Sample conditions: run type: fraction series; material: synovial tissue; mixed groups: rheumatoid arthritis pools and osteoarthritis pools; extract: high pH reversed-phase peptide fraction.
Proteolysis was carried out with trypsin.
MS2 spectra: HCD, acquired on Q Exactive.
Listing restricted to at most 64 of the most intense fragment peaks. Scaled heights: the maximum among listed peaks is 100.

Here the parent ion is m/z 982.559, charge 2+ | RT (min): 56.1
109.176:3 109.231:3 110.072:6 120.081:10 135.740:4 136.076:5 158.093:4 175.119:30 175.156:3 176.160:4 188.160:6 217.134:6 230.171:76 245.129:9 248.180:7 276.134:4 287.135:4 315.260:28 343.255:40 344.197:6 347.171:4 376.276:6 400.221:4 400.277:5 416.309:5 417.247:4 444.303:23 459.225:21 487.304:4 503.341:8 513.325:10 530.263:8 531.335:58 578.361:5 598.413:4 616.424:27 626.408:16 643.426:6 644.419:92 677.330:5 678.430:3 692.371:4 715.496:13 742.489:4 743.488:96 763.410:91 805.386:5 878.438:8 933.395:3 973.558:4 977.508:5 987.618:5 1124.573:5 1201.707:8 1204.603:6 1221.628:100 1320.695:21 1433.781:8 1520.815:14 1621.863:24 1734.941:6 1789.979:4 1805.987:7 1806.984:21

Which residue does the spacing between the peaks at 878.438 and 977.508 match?
The gap amounts to 99.070; the matching residue is valine (V) at residue mass 99.068.

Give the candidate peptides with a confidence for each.
[TMT6plex]-LTSLVPFVDAFQLER (99%)

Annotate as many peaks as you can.
175.119  y1
417.247  y3
692.371  y5
763.410  y6
878.438  y7
977.508  y8
1124.573  y9
1221.628  y10
1320.695  y11
1433.781  y12
1520.815  y13
1621.863  y14
343.255  b1
444.303  b2
531.335  b3
644.419  b4
743.488  b5
987.618  b7
1201.707  b9
158.093  y1-NH3
287.135  y2-NH3
400.221  y3-NH3
1204.603  y10-NH3
513.325  b3-H2O
626.408  b4-H2O
315.260  a1
416.309  a2
503.341  a3
616.424  a4
715.496  a5
973.558  precursor-H2O++
217.134  internal-PF-CO
245.129  internal-PF
276.134  internal-FQ
344.197  internal-VPF
347.171  internal-AFQ
459.225  internal-PFVD
530.263  internal-PFVDA
677.330  internal-PFVDAF
120.081  immonium F
230.171  intact tag

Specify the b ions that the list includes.
b1, b2, b3, b4, b5, b7 and b9.

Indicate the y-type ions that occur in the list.
y1, y3, y5, y6, y7, y8, y9, y10, y11, y12, y13 and y14.

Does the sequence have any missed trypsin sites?
No missed cleavages.

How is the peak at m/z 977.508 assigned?
m/z 977.508 = y8; the last 8 residues (VDAFQLER), charge 1+.